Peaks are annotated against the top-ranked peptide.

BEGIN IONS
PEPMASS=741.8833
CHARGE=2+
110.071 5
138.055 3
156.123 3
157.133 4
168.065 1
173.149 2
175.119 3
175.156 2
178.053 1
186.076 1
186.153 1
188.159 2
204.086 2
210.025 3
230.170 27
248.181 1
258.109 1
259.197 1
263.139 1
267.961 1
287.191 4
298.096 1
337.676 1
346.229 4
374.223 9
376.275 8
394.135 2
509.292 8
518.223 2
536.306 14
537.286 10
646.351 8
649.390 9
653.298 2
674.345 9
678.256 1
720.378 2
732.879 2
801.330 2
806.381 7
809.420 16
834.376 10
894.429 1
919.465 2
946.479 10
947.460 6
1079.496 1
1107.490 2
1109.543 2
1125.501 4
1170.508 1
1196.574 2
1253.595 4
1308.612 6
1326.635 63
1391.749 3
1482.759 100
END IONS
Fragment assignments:
376.275	y1
536.306	y2
649.390	y3
809.420	y4
946.479	y5
1109.543	y6
1196.574	y7
287.191	b1
374.223	b2
537.286	b3
674.345	b4
337.676	b4++
834.376	b5
947.460	b6
1107.490	b7
259.197	a1
346.229	a2
509.292	a3
646.351	a4
806.381	a5
919.465	a6
1079.496	a7
732.879	prec-H2O++
1482.759	prec
110.071	imm. H
230.170	cleaved tag
Best candidate: (tmt)-GSYHC(cam)IC(cam)K(tmt) (99%)
Modified residues: a TMT 6/10/11-plex tag on the N-terminus, carbamidomethylation on C5, carbamidomethylation on C7 and a TMT 6/10/11-plex tag on K8 | Chemical formula: C58[13C]8H105N15[15N]2O17S2 | Monoisotopic mass: 1481.7525 Da | Explained intensity: 68% | Bond coverage: 7 of 7 | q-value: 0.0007 | From protein: Fibrillin-1 (FBN1, P35555) | Location: 2423-2430 | Organism: Homo sapiens | Measured neutral mass: 1481.752 Da

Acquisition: The material is from Homo sapiens. Experimental condition: material: esophageal biopsy; multiplexed: Barrett's esophagus, paired adjacent normal and non-Barrett's control biopsies. Protease: trypsin. MS instrument: Q Exactive HF-X. Where isotope peaks gave a fragment's charge, it was converted to its singly charged m/z.